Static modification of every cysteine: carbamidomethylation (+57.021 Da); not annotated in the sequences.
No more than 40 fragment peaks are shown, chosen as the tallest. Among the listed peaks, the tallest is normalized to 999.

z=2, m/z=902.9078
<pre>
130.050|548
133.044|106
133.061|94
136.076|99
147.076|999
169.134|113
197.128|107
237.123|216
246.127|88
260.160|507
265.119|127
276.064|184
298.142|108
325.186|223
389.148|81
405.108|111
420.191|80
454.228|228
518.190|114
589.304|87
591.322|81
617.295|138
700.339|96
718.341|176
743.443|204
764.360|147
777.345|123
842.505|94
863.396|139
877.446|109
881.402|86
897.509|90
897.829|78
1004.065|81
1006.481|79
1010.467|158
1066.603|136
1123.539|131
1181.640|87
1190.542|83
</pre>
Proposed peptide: TYPVQEYFLEDCIQ
How sure: confident, 99%
Mods: only the fixed ones | Error: -0.8 ppm | Intensity explained: 77% | Cleavages seen: 8 of 13 | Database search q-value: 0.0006 | From protein: ATP-dependent RNA helicase A (DHX9, Q08211) | Precursor neutral mass: 1803.801 Da | Residues the ladder does not order: T1-Y2, P3-Q5, L9-D11
Matched peaks:
m/z 130.050: y1-17
m/z 133.044: imm C(cam)
m/z 136.076: imm Y
m/z 147.076: y1
m/z 169.134: internal PV-28
m/z 197.128: internal PV
m/z 237.123: a2
m/z 260.160: y2
m/z 265.119: b2
m/z 276.064: internal DC
m/z 325.186: internal PVQ
m/z 389.148: internal DCI
m/z 405.108: internal EDC
m/z 420.191: y3
m/z 454.228: internal PVQE
m/z 518.190: y4-17
m/z 589.304: b5
m/z 617.295: internal PVQEY
m/z 718.341: b6
m/z 764.360: internal PVQEYF
m/z 777.345: y6
m/z 863.396: b7-18
m/z 881.402: b7
m/z 1010.467: b8-18
m/z 1123.539: b9-18

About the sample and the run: The sample comes from Homo sapiens. Sample conditions: strain: HEK293T; material: cell lysate immunoprecipitate; genotype: overexpression of tagged ZMYND8, ubiquitin and SPOP. Proteolytic enzyme: trypsin. MS/MS acquired on LTQ Orbitrap Elite. Fragment m/z values are singly charged equivalents where a charge could be assigned, and as recorded otherwise.